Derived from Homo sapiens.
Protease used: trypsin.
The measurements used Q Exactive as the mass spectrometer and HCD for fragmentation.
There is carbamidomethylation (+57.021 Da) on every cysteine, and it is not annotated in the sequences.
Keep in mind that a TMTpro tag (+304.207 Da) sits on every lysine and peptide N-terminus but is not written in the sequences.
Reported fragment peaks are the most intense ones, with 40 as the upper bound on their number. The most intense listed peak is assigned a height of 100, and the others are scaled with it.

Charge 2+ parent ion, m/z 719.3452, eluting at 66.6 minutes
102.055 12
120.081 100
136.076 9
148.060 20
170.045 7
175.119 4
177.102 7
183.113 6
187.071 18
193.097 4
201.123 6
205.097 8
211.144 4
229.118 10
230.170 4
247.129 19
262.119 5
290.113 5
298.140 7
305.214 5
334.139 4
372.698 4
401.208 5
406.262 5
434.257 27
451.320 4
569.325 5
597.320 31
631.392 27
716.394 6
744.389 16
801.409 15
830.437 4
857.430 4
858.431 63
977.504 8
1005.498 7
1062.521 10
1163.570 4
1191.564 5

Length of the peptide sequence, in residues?
Peptide length = 10 residues.

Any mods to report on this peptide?
None.

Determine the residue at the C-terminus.
E, glutamate.

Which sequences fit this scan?
EYFGGFGEVE
Est. probability: 99%

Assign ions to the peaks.
120.081 imm(F), 858.431 b5, 597.320 b2, 434.257 b1, 148.060 y1, 247.129 y2, 187.071 GE internal, 744.389 b3, 801.409 b4, 102.055 imm(E), 229.118 y2-H2O, 1062.521 b7, 136.076 imm(Y), 977.504 a6, 205.097 FG internal, 177.102 FG-CO internal, 1005.498 b6, 716.394 a3, 262.119 FGG internal, 406.262 a1, 1191.564 b8, 569.325 a2, 305.214 intact tag, 334.139 FGE internal, 1163.570 a8, 830.437 a5

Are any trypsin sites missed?
No.

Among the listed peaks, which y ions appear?
y1 and y2.

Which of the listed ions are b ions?
b1, b2, b3, b4, b5, b6, b7 and b8.